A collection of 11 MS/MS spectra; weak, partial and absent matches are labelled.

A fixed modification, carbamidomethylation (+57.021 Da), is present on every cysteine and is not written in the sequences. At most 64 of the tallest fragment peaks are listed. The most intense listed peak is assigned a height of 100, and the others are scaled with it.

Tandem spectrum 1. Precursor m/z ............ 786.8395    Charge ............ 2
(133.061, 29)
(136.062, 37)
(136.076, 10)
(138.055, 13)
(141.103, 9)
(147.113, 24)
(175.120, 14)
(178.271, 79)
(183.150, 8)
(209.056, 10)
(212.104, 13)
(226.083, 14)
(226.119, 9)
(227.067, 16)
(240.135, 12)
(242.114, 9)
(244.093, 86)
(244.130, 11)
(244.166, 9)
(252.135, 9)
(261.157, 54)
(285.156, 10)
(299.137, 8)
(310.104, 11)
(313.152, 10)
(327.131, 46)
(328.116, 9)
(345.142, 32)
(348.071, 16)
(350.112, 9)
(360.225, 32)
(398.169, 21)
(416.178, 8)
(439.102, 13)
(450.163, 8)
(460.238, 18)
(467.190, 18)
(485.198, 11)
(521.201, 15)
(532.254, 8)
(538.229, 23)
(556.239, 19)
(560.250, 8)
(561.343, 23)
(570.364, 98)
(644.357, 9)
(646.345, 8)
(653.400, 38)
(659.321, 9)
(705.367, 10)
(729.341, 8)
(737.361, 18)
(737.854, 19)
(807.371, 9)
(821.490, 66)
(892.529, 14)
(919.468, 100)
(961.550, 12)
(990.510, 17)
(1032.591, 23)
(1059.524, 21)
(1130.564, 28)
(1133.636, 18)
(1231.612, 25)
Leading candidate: DQTAS[Phospho]APAT[Phospho]PLVNK
Posterior probability: 99%
PTMs: phosphorylation on S5 and phosphorylation on T9; Explained intensity: 62%; Residues the ladder does not order: D1-Q2, P7-T9, P10-L11
Fragment matches: y1 147.113; b2-H2O 226.083; b2-NH3 227.067; int(APA) 240.135; b2 244.093; y2-NH3 244.130; y2 261.157; b3-H2O 327.131; b3-NH3 328.116; b3 345.142; int(PAT[Phospho]) 350.112; y3 360.225; b4-H2O 398.169; b4 416.178; y8(2+) 460.238; b5-H3PO4 485.198; b6-H3PO4 556.239; int(PAT[Phospho]PL) 560.250; y5 570.364; y6-H3PO4 653.400; int(PAT[Phospho]PLV) 659.321; precursor-H3PO4(2+) 737.854; y8-H3PO4 821.490; y9-H3PO4 892.529; y8 919.468; y9 990.510; y10-H3PO4 1059.524; y11-H3PO4 1130.564; y12-H3PO4 1231.612

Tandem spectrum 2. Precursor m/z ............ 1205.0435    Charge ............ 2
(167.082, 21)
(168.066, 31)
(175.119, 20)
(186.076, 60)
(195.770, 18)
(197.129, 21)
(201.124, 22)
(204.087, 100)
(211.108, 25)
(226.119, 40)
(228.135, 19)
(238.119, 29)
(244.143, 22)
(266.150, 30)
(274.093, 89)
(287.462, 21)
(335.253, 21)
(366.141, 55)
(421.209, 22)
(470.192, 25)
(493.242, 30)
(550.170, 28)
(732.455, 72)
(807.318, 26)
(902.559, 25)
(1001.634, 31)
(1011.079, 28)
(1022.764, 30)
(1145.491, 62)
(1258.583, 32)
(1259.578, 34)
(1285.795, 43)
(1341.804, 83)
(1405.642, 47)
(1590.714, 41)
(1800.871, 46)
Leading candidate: no reliable match

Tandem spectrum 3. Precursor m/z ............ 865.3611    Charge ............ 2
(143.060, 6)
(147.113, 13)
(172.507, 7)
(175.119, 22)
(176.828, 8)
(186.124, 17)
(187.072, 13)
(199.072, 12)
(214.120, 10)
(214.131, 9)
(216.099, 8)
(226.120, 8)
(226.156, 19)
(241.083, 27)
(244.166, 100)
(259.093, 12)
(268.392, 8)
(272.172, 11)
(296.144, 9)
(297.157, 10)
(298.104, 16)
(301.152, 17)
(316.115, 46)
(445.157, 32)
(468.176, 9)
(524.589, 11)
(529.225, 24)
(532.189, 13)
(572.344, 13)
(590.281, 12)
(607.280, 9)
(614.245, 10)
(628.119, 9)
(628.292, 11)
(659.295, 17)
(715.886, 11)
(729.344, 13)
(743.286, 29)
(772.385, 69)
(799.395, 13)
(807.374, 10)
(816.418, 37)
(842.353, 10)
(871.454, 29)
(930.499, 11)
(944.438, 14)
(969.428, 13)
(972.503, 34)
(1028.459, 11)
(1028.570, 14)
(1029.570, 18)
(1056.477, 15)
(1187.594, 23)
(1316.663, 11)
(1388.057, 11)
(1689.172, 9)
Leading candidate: [Acetyl]-SEGESQTVLS[Phospho]SGSDPK
Posterior probability: 95%
PTMs: acetylation on the N-terminus and phosphorylation on S10; Explained intensity: 55%; Residues the ladder does not order: S1-E2, Q6-T7, V8-S10, S11-D14
Fragment matches: y1 147.113; int(EG) 187.072; int(SQ) 216.099; y2-H2O 226.156; b2-H2O 241.083; y2 244.166; b2 259.093; b3-H2O 298.104; b3 316.115; b4 445.157; b5 532.189; y6 590.281; y7-H3PO4 659.295; b7-H2O 743.286; y8-H3PO4 772.385; b8-H2O 842.353; y9-H3PO4 871.454; y9 969.428; y10-H3PO4 972.503; y12-H3PO4 1187.594

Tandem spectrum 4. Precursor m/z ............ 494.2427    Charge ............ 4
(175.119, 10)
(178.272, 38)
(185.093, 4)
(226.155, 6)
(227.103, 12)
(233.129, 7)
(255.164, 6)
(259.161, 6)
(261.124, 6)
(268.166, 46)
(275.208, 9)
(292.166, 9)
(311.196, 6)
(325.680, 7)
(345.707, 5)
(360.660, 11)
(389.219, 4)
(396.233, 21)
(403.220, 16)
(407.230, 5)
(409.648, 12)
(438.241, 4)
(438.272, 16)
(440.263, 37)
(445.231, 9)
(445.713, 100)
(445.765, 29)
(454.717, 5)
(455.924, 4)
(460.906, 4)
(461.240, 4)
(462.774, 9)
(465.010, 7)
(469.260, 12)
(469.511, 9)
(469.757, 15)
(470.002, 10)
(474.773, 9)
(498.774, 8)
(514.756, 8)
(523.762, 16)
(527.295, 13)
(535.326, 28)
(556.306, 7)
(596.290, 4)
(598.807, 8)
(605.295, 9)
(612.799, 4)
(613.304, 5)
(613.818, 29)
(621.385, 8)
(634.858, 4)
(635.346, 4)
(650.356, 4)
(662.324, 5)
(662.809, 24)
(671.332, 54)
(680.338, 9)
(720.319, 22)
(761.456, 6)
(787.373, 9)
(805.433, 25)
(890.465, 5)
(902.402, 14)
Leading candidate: no peptide assigned

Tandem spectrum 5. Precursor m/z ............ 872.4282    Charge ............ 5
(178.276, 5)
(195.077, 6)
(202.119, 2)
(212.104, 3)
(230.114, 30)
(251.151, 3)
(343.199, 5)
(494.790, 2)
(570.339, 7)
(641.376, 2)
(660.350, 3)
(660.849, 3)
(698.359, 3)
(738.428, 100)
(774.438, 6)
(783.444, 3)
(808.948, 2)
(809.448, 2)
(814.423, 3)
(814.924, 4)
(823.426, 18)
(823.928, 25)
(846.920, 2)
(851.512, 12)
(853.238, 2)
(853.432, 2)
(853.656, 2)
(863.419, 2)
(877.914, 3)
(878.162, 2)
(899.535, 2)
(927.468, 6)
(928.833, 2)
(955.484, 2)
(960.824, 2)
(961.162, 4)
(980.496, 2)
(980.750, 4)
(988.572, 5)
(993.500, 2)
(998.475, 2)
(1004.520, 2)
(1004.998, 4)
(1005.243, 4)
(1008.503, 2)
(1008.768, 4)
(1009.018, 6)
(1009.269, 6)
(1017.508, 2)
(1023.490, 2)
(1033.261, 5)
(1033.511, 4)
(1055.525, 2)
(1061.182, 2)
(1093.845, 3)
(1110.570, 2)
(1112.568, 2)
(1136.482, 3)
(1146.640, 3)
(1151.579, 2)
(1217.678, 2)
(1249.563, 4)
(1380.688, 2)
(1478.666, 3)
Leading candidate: unassigned

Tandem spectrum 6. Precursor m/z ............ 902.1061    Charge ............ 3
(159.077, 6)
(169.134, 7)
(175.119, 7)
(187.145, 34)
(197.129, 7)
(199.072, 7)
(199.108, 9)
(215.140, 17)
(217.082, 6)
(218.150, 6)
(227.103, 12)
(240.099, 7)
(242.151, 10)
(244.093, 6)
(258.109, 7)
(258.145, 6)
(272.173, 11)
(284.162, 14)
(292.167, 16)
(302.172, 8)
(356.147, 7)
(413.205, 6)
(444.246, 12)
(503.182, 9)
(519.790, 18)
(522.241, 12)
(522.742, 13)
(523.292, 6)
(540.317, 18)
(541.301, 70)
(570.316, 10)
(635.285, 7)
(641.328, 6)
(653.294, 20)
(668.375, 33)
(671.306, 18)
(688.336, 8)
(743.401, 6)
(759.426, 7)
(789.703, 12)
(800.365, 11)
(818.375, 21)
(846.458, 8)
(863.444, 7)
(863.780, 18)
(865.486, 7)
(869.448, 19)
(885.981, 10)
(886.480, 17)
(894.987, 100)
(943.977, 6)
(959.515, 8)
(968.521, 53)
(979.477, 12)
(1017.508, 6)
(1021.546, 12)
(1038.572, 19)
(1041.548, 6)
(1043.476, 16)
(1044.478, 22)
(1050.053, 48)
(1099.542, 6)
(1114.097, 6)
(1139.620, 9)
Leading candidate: ESYKYFPSSLS[Phospho]PVTPSESLPRPR
Posterior probability: 90%
PTMs: phosphorylation on S11; Explained intensity: 52%; Residues the ladder does not order: E1-S2, Y3-Y5, P7-S11, P12-V13, P15-R21
Fragment matches: int(PV-CO) 169.134; y1 175.119; int(PV) 197.129; b2-H2O 199.072; int(TP) 199.108; b2 217.082; y2 272.173; int(YK) 292.167; y9(2+) 519.790; y10(2+) 570.316; b5-H2O 653.294; y12(2+) 668.375; b5 671.306; y14-H3PO4(2+) 759.426; b6-H2O 800.365; b6 818.375; y16-H3PO4(2+) 846.458; precursor-H3PO4(3+) 869.448; y17-H3PO4(2+) 894.987; y17(2+) 943.977; y18-H3PO4(2+) 968.521; y18(2+) 1017.508; y9-NH3 1021.546; y9 1038.572; y19-H3PO4(2+) 1050.053; y20-H3PO4(2+) 1114.097; y10 1139.620

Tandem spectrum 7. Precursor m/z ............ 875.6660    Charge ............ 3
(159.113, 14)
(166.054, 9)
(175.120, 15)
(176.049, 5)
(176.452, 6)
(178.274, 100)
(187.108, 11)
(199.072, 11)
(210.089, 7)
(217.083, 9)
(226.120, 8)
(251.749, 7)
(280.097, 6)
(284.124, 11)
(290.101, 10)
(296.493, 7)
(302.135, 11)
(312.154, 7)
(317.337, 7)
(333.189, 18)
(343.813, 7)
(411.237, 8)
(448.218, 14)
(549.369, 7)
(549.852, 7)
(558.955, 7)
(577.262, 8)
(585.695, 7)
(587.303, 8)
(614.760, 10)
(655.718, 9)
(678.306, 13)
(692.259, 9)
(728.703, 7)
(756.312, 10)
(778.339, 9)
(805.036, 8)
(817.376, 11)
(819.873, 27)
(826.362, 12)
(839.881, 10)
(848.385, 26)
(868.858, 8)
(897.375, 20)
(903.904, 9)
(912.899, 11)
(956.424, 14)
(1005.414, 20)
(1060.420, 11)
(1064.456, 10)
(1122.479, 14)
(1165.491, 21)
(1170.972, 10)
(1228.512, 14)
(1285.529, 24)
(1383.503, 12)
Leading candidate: VSDSESEGPQKGPAS[Phospho]DS[Phospho]ETEDASR
Posterior probability: 98%
PTMs: phosphorylation on S15 and phosphorylation on S17; Explained intensity: 32%; Residues the ladder does not order: V1-S2, S4-E18, A22-S23
Fragment matches: a2 159.113; y1 175.120; b2 187.108; int(GPA) 226.120; b3-H2O 284.124; int(SDS) 290.101; b3 302.135; y3 333.189; int(GPQK) 411.237; y4 448.218; y5 577.262; y6 678.306; y13-H3PO4(2+) 692.259; y14-H3PO4(2+) 756.312; y16-H3PO4(2+) 868.858; y17-H3PO4(2+) 897.375; y19-H3PO4(2+) 1005.414; y22-H3PO4(2+) 1170.972; y13-H3PO4 1383.503

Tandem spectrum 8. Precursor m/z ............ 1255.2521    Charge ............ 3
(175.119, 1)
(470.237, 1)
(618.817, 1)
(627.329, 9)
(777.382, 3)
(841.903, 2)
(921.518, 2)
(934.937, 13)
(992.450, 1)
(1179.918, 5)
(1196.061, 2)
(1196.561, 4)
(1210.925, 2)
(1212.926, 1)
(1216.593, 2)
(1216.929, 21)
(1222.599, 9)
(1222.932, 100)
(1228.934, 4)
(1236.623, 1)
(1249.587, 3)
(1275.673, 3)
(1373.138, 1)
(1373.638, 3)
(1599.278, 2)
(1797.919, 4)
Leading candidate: no confident match

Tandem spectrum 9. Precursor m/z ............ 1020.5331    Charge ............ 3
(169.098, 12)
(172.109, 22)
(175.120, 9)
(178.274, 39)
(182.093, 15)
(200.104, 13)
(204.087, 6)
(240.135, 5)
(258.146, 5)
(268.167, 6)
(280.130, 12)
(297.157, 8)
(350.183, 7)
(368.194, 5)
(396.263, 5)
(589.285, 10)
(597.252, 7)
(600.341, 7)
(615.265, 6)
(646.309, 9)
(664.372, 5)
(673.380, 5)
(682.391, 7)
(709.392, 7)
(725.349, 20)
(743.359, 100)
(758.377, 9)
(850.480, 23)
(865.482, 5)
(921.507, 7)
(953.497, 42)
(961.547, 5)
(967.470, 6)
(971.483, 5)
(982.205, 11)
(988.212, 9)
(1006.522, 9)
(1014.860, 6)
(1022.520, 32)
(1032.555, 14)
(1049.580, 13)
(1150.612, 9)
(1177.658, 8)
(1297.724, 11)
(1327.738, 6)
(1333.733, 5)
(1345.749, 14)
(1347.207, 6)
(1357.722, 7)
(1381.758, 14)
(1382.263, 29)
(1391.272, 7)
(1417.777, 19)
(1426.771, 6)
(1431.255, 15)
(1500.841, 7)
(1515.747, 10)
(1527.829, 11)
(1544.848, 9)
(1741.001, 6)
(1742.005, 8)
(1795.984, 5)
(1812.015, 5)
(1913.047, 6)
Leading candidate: no reliable match

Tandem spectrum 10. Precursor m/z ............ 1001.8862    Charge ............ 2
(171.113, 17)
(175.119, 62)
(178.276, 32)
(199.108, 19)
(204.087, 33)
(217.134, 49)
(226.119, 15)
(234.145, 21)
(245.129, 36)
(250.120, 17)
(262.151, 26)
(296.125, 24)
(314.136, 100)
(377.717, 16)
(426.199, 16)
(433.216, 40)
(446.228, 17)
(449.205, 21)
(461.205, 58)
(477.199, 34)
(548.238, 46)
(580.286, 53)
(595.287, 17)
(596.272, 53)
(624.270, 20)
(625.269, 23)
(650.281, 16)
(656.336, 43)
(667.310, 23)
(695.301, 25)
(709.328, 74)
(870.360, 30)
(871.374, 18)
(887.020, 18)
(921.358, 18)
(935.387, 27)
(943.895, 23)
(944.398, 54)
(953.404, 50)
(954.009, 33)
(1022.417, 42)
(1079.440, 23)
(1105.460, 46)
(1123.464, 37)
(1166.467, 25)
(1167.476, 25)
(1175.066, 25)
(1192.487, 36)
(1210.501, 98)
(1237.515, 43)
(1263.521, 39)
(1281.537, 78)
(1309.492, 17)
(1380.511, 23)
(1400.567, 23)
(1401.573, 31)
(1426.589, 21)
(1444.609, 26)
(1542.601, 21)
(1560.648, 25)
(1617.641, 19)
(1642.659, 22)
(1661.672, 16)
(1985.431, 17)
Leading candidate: FPTDYASTS[Phospho]EDEFGSNR
Posterior probability: 98%
PTMs: phosphorylation on S9; Explained intensity: 50%; Residues the ladder does not order: F1-P2, T3-D4, S7-S9, E10-D11, G14-N16
Fragment matches: y1 175.119; a2 217.134; b2 245.129; int(PTD-H2O) 296.125; int(PTD) 314.136; y4 433.216; b4 461.205; y8(2+) 477.199; int(PTDYA) 548.238; y5 580.286; a5 596.272; b5 624.270; a6 667.310; b6 695.301; y6 709.328; y8-H2O 935.387; y8 953.404; y9-H3PO4 1022.417; y10-H3PO4 1123.464; y11-H3PO4 1210.501; y12-H3PO4 1281.537; y13-H3PO4 1444.609

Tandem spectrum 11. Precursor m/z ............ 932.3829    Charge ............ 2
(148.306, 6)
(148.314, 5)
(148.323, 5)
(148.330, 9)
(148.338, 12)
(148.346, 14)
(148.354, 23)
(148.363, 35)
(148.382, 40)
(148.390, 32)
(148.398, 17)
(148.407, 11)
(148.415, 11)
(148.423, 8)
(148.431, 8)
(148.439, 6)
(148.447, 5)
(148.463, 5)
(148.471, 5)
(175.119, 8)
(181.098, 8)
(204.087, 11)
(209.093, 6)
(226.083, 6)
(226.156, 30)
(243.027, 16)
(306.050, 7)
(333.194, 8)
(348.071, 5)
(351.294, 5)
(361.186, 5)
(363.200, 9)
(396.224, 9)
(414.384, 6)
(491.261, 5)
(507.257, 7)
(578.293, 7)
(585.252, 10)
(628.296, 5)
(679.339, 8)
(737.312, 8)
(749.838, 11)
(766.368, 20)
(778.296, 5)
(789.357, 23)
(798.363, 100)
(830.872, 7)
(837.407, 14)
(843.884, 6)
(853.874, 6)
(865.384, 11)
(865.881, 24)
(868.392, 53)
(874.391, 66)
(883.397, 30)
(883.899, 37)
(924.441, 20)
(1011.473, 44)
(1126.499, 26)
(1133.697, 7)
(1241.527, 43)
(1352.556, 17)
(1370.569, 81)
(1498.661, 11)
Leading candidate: ST[Phospho]PKEDDSSASTSQSTR
Posterior probability: 50%
Not ruled out: S[Phospho]TPKEDDSSASTSQSTR (confidence 45%)
Fragment matches under the best match: y1 175.119; int(PK) 226.156; y3 363.200; b4-H3PO4 396.224; y4 491.261; y5 578.293; int(PKEDD) 585.252; y6 679.339; y14(2+) 749.838; y7 766.368; y15-H2O(2+) 789.357; y15(2+) 798.363; y8 837.407; precursor-H3PO4(2+) 883.397; precursor-H3PO4(2+) 13C 883.899; y9 924.441; y10 1011.473; y11 1126.499; y12 1241.527; y13-H2O 1352.556; y13 1370.569; y14 1498.661

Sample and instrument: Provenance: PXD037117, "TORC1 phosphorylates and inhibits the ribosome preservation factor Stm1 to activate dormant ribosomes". The study covers Saccharomyces cerevisiae and Homo sapiens. The spectra were recorded on Orbitrap Fusion Lumos.